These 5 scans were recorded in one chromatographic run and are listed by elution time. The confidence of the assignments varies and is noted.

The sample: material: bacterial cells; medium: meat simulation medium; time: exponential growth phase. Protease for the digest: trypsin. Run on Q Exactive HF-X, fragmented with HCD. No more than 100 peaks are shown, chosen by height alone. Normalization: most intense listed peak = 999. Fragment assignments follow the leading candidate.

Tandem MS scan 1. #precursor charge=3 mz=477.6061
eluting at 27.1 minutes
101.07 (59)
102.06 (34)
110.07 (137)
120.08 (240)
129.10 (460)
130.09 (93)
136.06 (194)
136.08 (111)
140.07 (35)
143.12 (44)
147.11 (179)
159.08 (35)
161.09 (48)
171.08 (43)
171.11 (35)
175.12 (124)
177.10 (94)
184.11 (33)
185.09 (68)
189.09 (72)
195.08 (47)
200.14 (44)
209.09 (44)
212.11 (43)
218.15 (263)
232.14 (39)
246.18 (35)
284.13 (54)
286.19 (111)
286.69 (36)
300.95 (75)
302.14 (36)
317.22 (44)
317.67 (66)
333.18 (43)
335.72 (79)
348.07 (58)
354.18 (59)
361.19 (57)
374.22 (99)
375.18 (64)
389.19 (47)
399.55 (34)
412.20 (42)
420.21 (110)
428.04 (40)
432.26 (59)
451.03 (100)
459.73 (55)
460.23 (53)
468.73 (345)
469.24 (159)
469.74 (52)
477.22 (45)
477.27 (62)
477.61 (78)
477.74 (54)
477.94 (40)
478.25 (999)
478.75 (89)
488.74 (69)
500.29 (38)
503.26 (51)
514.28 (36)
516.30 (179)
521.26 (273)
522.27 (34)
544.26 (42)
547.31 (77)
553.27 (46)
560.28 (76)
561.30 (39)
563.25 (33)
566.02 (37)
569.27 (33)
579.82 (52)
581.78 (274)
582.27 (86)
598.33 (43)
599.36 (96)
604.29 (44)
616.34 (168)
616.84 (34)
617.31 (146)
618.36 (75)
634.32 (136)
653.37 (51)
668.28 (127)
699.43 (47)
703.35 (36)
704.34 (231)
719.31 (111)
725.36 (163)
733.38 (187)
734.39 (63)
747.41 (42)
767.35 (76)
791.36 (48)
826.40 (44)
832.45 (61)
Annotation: 129.10 is y1-H2O+ | 733.38 is y7+ | 147.11 is y1+ | 616.34 is y11++ | 599.36 is b5+ | 130.09 is y1-NH3+ | 477.61 is parent+++ | 618.36 is y6+ | 734.39 is y7+ isotope | 832.45 is y8+ | 200.14 is b2+ | 317.22 is y3+ | 477.94 is parent+++ isotope | 500.29 is b4+ | 246.18 is y2+ | 616.84 is y11++ isotope | 102.06 is Imm-E
Leading candidate: AKDK(+57.02)VVDATEAVK (0.35); AKD(+57.02)KVVDATEAVK (0.35)
Too few site-determining ions to place the modification firmly.

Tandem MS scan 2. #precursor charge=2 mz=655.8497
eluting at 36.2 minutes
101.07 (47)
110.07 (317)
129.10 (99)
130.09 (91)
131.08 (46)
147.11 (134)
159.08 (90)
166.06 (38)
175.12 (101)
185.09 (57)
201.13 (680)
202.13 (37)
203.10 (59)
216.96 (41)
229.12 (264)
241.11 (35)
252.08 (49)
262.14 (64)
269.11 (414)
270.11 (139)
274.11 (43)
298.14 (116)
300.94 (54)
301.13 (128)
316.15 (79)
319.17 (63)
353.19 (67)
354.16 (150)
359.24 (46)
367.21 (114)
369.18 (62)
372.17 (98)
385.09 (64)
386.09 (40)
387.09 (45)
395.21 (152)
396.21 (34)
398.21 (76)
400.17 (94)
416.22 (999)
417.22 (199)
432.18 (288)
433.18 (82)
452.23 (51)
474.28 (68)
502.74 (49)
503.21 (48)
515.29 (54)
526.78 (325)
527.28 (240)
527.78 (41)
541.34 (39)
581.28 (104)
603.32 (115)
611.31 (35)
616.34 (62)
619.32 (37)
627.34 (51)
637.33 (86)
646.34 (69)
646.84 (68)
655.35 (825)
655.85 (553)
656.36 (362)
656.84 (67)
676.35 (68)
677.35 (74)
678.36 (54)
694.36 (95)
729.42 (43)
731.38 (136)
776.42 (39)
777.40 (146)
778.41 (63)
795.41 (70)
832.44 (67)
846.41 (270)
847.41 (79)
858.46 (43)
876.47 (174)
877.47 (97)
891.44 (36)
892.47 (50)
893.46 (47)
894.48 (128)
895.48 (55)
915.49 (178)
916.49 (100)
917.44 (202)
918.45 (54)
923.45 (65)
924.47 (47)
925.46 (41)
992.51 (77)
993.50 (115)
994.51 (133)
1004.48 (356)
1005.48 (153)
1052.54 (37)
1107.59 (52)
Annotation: 416.22 is y4+ | 655.35 is parent++ | 655.85 is parent++ isotope | 526.78 is y10++ | 110.07 is Imm-H | 527.28 is y10++ isotope | 417.22 is y4+ isotope | 915.49 is y9+ | 876.47 is b9-H2O+ | 395.21 is b4+ | 777.40 is b8-H2O+ | 270.11 is internal PGD | 147.11 is y1+ | 894.48 is b9+ | 603.32 is y12-NH3++ | 367.21 is a4+ | 581.28 is b6+ | 916.49 is y9+ isotope | 129.10 is y1-H2O+ | 877.47 is b9-H2O+ isotope | 694.36 is b7+ | 130.09 is y1-NH3+ | 398.21 is b8++ | 677.35 is b7-H2O+ isotope | 795.41 is b8+ | 646.34 is parent-H2O++ | 676.35 is b7-H2O+ | 646.84 is parent-H2O++ isotope | 262.14 is y2+ | 319.17 is y3+ | 778.41 is b8-H2O+ isotope | 616.34 is y6+ | 369.18 is internal VPGD | 895.48 is b9+ isotope | 678.36 is b7-H2O+ 2nd isotope | 515.29 is y5+ | 452.23 is b5+ | 729.42 is y7+ | 858.46 is y8+ | 527.78 is y10++ 2nd isotope | 1052.54 is y10+ | 396.21 is b4+ isotope
Leading candidate: SGLHGEITVPGDK via the M+1 peak (0.99)

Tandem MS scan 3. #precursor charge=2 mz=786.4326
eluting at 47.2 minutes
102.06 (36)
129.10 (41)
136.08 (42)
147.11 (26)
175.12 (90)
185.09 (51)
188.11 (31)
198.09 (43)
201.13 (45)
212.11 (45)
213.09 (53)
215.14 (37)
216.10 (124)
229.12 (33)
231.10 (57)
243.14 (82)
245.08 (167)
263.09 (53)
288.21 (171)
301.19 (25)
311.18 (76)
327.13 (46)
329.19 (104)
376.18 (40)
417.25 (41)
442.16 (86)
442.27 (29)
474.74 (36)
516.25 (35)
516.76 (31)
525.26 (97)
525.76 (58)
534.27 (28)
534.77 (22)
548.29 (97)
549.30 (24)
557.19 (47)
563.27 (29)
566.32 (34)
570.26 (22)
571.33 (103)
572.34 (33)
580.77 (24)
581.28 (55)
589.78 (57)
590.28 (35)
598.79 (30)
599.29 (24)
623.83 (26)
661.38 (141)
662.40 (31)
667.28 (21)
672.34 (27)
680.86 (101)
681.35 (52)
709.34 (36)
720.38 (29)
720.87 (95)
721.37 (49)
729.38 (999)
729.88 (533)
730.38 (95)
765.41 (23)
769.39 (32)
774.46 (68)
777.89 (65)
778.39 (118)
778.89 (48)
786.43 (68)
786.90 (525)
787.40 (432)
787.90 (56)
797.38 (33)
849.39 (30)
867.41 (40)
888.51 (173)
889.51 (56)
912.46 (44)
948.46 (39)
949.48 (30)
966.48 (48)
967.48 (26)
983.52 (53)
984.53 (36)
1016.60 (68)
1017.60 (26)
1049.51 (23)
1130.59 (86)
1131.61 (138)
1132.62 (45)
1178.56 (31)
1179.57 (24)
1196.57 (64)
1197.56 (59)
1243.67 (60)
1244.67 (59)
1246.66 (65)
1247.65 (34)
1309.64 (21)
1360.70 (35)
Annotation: 216.10 is b2+ | 329.19 is b3+ | 571.33 is y5+ | 1130.59 is y9+ | 311.18 is b3-H2O+ | 786.43 is parent++ | 1243.67 is y10+ | 1244.67 is y10+ isotope | 983.52 is y8+ | 198.09 is b2-H2O+ | 129.10 is y1-H2O+ | 984.53 is y8+ isotope | 572.34 is y5+ isotope | 188.11 is a2+ | 442.27 is b4+ | 147.11 is y1+ | 301.19 is a3+ | 765.41 is y6+
Leading candidate: NTIIFAFH(+57.02)PQAQK (0.75)

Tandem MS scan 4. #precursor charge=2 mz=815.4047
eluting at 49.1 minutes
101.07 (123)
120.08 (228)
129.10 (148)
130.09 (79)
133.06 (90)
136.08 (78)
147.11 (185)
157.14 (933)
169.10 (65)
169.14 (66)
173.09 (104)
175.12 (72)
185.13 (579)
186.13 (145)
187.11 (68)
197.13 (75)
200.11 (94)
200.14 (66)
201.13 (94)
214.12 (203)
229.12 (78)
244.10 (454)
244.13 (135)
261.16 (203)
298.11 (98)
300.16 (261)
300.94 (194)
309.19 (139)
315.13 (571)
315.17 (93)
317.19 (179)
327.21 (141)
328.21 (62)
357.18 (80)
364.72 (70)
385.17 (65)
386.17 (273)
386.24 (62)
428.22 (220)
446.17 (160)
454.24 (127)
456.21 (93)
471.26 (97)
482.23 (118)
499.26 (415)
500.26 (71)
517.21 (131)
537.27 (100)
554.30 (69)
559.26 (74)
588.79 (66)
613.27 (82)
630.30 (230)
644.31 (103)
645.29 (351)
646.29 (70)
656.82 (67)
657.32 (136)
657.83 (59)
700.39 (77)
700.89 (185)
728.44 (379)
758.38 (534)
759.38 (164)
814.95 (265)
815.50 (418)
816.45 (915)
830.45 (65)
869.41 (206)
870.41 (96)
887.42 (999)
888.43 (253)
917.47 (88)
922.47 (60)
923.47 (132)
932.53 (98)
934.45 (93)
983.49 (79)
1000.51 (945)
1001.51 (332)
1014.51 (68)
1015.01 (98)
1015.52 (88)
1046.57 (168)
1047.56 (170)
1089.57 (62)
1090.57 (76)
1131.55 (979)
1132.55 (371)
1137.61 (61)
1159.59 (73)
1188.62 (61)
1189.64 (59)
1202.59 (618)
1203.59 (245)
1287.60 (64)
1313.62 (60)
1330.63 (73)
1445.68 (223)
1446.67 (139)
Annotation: 887.42 is y8+ | 1131.55 is y10+ | 1000.51 is y9+ | 157.14 is a2+ | 1202.59 is y11+ | 185.13 is b2+ | 315.13 is internal DQA | 758.38 is y7+ | 244.10 is internal DQ | 499.26 is b5+ | 1132.55 is y10+ isotope | 645.29 is y6+ | 1001.51 is y9+ isotope | 300.16 is b3+ | 888.43 is y8+ isotope | 1203.59 is y11+ isotope | 630.30 is b6+ | 1445.68 is y13+ | 428.22 is b4+ | 869.41 is y8-H2O+ | 261.16 is y2+ | 147.11 is y1+ | 759.38 is y7+ isotope | 446.17 is internal DQAM | 129.10 is y1-H2O+ | 1446.67 is y13+ isotope | 244.13 is y2-NH3+ | 101.07 is Imm-Q | 482.23 is b5-NH3+ | 471.26 is a5+ | 200.11 is internal QA | 201.13 is internal ID-CO | 456.21 is y4-NH3+ | 357.18 is internal IDQ | 983.49 is y9-NH3+ | 130.09 is y1-NH3+ | 229.12 is internal ID | 500.26 is b5+ isotope | 646.29 is y6+ isotope | 656.82 is y12-H2O++ | 1313.62 is y12-NH3+
Leading candidate: AIDQAMIELDGT(-18.01)ENK (0.40); AIDQAMIELD(-18.01)GTENK (0.30); AIDQAMIELDGTE(-18.01)NK (0.20)
Too few site-determining ions to place the modification firmly.

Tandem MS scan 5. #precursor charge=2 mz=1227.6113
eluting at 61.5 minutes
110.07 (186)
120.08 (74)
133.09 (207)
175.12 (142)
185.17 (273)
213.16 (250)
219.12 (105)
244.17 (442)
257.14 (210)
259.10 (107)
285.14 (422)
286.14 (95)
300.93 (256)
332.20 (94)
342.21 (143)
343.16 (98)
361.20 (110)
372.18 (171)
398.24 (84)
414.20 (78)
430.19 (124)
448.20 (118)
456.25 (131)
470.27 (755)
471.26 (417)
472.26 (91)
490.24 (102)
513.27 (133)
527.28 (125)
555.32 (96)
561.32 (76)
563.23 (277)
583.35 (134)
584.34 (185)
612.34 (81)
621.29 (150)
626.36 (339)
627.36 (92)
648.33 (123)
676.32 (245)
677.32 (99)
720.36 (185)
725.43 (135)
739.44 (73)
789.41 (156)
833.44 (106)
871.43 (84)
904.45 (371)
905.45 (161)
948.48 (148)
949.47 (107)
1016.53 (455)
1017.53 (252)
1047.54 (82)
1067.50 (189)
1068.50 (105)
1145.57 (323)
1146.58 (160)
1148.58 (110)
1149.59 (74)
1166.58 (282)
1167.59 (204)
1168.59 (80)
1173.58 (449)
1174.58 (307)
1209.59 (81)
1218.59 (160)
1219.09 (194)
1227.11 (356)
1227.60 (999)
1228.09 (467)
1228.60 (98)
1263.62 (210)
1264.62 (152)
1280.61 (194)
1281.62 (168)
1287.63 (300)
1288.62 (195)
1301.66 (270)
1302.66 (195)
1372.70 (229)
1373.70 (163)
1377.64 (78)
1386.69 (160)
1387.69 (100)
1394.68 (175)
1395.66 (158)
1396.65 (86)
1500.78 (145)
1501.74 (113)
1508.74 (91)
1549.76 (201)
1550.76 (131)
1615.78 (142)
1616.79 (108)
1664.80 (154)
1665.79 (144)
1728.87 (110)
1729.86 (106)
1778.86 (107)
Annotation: 1173.58 is y11+ | 285.14 is b2+ | 1174.58 is y11+ isotope | 1287.63 is y12+ | 1166.58 is b9+ | 563.23 is b4+ | 676.32 is b5+ | 257.14 is a2+ | 1167.59 is b9+ isotope | 1549.76 is y14+ | 1288.62 is y12+ isotope | 1219.09 is parent-NH3++ isotope | 1280.61 is b10+ | 1067.50 is b8+ | 110.07 is Imm-H | 720.36 is y6+ | 1281.62 is b10+ isotope | 1218.59 is parent-NH3++ | 1386.69 is y13+ | 789.41 is b6+ | 1664.80 is y15+ | 621.29 is y5+ | 1665.79 is y15+ isotope | 342.21 is internal DIL | 175.12 is y1+ | 1550.76 is y14+ isotope | 430.19 is b3-H2O+ | 648.33 is a5+ | 448.20 is b3+ | 833.44 is y7+ | 1068.50 is b8+ isotope | 490.24 is y4+ | 1387.69 is y13+ isotope | 677.32 is b5+ isotope | 286.14 is b2+ isotope | 1168.59 is b9+ 2nd isotope | 120.08 is Imm-F
Leading candidate: HFYDILDYVNPGDAIVMNNSR via the M+1 peak (0.90)